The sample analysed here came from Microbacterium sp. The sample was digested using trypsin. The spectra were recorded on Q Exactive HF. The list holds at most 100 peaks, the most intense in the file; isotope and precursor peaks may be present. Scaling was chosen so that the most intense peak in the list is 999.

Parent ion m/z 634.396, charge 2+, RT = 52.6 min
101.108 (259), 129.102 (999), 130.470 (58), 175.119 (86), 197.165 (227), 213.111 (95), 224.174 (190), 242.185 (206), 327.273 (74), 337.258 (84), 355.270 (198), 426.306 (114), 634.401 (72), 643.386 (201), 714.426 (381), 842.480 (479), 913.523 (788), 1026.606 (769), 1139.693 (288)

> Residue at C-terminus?
R = arginine.

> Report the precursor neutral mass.
It comes to 1266.777 Da, via (m/z − 1.00728) × 2.

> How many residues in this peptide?
Peptide length = 12 residues.

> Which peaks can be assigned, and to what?
y1 at 175.119, y6 at 643.386, y7 at 714.426, y8 at 842.480, y9 at 913.523, y10 at 1026.606, y11 at 1139.693, b2 at 242.185, b3 at 355.270, b4 at 426.306, b2-H2O at 224.174, b3-H2O at 337.258, a1 at 101.108, a3 at 327.273

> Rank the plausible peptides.
KLIAQAAQGVLR
Certainty: 99%
Competing matches: none